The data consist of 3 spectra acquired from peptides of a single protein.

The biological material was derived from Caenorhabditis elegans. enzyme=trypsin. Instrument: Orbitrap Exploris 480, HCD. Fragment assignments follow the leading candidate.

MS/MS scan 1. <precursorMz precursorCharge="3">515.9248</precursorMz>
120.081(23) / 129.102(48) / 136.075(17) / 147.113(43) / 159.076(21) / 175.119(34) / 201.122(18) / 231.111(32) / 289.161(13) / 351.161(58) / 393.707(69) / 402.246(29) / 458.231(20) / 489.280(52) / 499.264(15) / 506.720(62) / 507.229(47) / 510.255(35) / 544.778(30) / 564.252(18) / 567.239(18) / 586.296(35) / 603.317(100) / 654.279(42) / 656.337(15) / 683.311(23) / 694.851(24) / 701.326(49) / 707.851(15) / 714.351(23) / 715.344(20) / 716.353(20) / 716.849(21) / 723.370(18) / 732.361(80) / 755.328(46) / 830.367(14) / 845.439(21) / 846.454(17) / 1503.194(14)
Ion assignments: 175.119: y1; 289.161: y2; 402.246: y3; 489.280: y4; 603.317: y5; 732.361: y6; 845.439: y7; 586.296: b5; 701.326: b6; 351.161: b6++; 714.351: y6-H2O; 715.344: y6-NH3; 683.311: b6-H2O; 564.252: b10-NH3++; 510.255: p-NH3+++; 201.122: int. SL
Ranked matches:
1. RGKDEDLENSLNR: 99%

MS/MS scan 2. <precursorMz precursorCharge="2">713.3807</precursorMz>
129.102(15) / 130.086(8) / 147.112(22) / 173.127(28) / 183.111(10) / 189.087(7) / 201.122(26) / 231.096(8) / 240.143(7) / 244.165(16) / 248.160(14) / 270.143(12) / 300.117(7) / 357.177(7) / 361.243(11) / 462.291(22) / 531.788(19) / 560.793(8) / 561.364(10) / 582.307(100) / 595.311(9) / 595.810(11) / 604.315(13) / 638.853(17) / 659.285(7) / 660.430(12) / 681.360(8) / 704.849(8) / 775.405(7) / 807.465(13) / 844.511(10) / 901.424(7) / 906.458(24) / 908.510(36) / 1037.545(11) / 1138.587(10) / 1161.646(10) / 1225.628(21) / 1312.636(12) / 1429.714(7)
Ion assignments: 147.112: y1; 248.160: y2; 361.243: y3; 462.291: y4; 561.364: y5; 660.430: y6; 807.465: y7; 908.510: y8; 1037.545: y9; 1138.587: y10; 1225.628: y11; 201.122: b2; 129.102: y1-H2O; 130.086: y1-NH3; 844.511: y8-CH4SO; 560.793: y10-H2O++; 604.315: y11-H2O++; 183.111: b2-H2O; 270.143: b3-H2O; 173.127: a2; 189.087: int. ST; 231.096: int. TE
Ranked matches:
1. LSSTETM(ox)VVTLTK: 99%

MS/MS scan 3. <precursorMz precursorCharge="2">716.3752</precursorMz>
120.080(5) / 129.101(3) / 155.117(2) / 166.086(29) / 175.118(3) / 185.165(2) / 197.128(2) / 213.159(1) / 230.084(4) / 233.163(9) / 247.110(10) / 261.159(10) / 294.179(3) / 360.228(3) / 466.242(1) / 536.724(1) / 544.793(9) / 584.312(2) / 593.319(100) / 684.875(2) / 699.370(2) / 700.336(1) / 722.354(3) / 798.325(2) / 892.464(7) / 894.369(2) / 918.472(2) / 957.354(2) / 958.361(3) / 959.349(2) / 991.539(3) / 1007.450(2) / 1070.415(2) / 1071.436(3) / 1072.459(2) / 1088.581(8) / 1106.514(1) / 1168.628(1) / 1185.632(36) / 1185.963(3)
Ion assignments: 175.118: y1; 466.242: y4; 722.354: y6; 892.464: y8; 991.539: y9; 1088.581: y10; 544.793: y10++; 1185.632: y11; 593.319: y11++; 247.110: b2; 584.312: y11-H2O++; 197.128: int. PV; 294.179: int. PPV; 120.080: imm(F)
Ranked matches:
1. VM(ox)PPVGIQQGFSR: 99%

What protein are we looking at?
Arf-GAP domain-containing protein (git-1, Q19467).

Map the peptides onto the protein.
RGKDEDLENSLNR (123-135), LSSTETMVVTLTK (428-440), VMPPVGIQQGFSR (495-507).

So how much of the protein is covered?
The sequence coverage is 39 of 670 residues, equal to 6%.